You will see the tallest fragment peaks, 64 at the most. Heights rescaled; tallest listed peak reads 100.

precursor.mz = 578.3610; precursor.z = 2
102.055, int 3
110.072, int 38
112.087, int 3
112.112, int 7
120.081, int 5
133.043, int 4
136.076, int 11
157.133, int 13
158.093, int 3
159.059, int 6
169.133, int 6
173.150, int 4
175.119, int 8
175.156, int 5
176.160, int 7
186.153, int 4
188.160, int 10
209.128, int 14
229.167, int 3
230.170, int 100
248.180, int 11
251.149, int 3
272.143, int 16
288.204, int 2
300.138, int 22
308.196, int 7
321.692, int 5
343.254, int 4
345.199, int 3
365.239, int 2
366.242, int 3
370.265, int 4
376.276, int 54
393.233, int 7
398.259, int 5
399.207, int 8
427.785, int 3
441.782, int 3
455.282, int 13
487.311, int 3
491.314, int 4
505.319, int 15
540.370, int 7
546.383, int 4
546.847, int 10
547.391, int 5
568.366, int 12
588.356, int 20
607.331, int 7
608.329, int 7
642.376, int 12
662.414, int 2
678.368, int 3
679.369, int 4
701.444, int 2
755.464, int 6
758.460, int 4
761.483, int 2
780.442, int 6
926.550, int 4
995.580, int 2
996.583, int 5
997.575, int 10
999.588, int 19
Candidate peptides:
1. [TMT6plex]-PAGLPDK[TMT6plex] (probable)
Precursor error: +0.8 ppm
Bonds covered: 4 of 6
Observed mass: 1154.707 Da
Order not fixed by the main ion series: P1-A2, P5-D6
Assigned peaks: 230.170 cleaved tag, 370.265 a2, 376.276 y1, 398.259 b2, 455.282 b3, 540.370 a4, 568.366 b4, 588.356 y3, 701.444 y4, 758.460 y5, 780.442 b6

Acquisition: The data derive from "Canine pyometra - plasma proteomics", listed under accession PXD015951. The sample was taken from Canis lupus familiaris. The sample: material: blood plasma. The protein sample was treated with trypsin for digestion. Instrument | Q Exactive Plus.